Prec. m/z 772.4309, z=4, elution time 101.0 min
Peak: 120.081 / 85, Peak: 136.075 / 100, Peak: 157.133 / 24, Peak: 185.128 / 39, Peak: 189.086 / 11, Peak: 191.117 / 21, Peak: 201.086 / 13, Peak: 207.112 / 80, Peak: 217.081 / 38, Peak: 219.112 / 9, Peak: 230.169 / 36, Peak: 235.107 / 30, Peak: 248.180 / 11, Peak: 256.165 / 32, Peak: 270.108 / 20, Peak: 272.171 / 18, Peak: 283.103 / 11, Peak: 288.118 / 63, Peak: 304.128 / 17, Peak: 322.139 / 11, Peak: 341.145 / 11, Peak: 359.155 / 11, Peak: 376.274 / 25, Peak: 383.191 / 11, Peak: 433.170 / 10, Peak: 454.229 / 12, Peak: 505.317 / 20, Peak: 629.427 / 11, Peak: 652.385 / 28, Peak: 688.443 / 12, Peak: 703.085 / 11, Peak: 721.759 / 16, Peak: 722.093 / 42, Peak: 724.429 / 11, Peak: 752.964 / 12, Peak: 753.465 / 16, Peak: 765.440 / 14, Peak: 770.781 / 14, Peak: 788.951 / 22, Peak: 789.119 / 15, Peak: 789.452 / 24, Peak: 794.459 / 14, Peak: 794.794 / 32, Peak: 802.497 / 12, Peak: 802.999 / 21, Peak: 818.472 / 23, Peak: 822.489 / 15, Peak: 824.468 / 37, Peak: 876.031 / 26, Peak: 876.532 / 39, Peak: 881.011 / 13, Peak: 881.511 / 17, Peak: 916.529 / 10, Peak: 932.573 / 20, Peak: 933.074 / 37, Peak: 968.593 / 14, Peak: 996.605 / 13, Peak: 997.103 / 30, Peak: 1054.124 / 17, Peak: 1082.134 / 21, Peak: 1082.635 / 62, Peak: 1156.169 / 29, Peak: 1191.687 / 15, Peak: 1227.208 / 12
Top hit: AYSEALAAFGNGALFVEK(tmt)FIEK(tmt)PR (secure)
Modified residues: a TMT 6/10/11-plex tag on K18 and a TMT 6/10/11-plex tag on K22
Precursor error: -2.0 ppm
Explained intensity: 55%
Annotated peaks: [(120.081, "F immonium"), (136.075, "Y immonium"), (207.112, "a2"), (230.169, "whole tag"), (235.107, "b2"), (256.165, "internal-ALA"), (270.108, "internal-SEA-H2O"), (272.171, "y2"), (288.118, "internal-SEA"), (304.128, "b3-H2O"), (322.139, "b3"), (433.170, "b4-H2O"), (629.427, "y3"), (688.443, "y7 2+"), (721.759, "y15 3+"), (752.964, "y8 2+"), (753.465, "y8 2+ M+1"), (770.781, "y16 3+"), (794.459, "y17 3+"), (794.794, "y17 3+ M+1"), (802.497, "y9 2+"), (802.999, "y9 2+ M+1"), (876.031, "y10 2+"), (876.532, "y10 2+ M+1"), (932.573, "y11 2+"), (933.074, "y11 2+ M+1"), (996.605, "y13 2+"), (997.103, "y13 2+ M+1"), (1082.134, "y15 2+")]

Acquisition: Sample origin: Mus musculus. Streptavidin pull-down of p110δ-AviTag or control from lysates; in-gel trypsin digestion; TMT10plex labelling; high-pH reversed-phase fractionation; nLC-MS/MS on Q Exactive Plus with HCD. Proteolysis was carried out with trypsin. MS instrument: Q Exactive Plus | fragmentation: HCD.